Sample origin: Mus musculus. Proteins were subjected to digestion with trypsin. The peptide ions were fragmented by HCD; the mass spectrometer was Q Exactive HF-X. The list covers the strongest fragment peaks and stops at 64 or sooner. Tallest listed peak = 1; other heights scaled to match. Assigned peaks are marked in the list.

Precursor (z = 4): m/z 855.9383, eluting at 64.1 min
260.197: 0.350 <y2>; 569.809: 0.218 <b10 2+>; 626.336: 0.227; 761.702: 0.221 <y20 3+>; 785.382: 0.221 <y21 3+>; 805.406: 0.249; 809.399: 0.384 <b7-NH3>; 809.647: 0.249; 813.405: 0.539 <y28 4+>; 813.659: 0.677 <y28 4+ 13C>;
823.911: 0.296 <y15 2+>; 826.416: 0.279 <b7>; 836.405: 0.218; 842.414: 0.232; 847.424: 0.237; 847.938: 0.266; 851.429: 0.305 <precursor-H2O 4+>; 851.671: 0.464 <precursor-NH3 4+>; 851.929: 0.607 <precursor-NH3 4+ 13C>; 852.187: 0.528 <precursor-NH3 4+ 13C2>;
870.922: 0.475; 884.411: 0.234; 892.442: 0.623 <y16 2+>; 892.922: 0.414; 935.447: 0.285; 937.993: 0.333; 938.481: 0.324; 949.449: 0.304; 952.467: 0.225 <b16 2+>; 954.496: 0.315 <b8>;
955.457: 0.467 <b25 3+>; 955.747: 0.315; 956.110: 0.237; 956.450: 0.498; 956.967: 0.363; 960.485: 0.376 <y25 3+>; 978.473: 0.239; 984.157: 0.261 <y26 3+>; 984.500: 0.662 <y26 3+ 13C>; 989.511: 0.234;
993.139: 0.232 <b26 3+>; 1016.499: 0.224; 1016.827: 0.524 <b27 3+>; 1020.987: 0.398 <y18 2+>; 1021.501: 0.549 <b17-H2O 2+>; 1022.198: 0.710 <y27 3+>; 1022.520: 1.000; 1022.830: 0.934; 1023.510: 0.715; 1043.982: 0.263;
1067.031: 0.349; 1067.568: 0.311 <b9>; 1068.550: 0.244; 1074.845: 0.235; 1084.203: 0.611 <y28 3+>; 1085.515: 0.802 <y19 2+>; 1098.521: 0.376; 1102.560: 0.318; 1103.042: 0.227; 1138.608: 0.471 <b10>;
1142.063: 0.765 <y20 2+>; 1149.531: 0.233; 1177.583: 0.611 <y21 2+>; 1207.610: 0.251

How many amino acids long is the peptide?
Residue count: 30.

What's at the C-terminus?
K, lysine.

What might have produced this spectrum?
GLWNAQRQLALEEQHEREGSGDEETLALLK 99%